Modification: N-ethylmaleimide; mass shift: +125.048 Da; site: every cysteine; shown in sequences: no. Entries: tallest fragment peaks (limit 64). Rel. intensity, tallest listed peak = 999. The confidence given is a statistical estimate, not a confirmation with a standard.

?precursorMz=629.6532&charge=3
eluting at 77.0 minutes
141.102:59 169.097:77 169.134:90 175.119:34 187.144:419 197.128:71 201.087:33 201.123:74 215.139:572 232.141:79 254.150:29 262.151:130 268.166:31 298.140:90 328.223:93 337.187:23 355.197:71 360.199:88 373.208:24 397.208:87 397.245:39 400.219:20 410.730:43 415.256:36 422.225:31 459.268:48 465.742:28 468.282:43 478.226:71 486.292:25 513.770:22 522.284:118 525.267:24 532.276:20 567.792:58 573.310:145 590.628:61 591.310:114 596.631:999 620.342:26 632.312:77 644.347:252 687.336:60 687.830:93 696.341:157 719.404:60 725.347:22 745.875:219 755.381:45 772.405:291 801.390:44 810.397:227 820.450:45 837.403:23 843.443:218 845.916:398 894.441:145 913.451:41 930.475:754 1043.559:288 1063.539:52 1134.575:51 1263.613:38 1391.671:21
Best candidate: VPAEVQEANETKLSESR, firm, 99%
Intensity explained: 46%; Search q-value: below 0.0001; Neutral mass: 1885.938 Da
Interpreted peaks: 169.134 (a2), 175.119 (y1), 197.128 (b2), 262.151 (y2), 268.166 (b3), 298.140 (int(PAE)), 397.208 (b4), 410.730 (y7++), 478.226 (y4), 525.267 (int(PAEVQ)), 532.276 (y9++), 567.792 (y10++), 591.310 (y5), 596.631 (y16+++), 632.312 (y11++), 687.336 (y12-H2O++), 687.830 (y12-NH3++), 696.341 (y12++), 719.404 (y6), 745.875 (y13++), 801.390 (y14-H2O++), 810.397 (y14++), 820.450 (y7), 837.403 (y15-NH3++), 845.916 (y15++), 894.441 (y16++), 1063.539 (y9), 1134.575 (y10), 1263.613 (y11), 1391.671 (y12)
Probable co-eluting peptide: TLISAQANVQGR (2+, m/z 629.35): 215.139 (b2), 232.141 (y2), 328.223 (b3), 360.199 (y3), 415.256 (b4), 459.268 (y4), 486.292 (b5), 573.310 (y5), 644.347 (y6), 772.405 (y7), 843.443 (y8), 930.475 (y9), 1043.559 (y10)

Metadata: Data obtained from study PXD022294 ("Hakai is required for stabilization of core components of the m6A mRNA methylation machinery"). Organism(s): Drosophila melanogaster. Peptides were produced with trypsin as the protease. Instrument: Q Exactive Plus; fragmentation: HCD.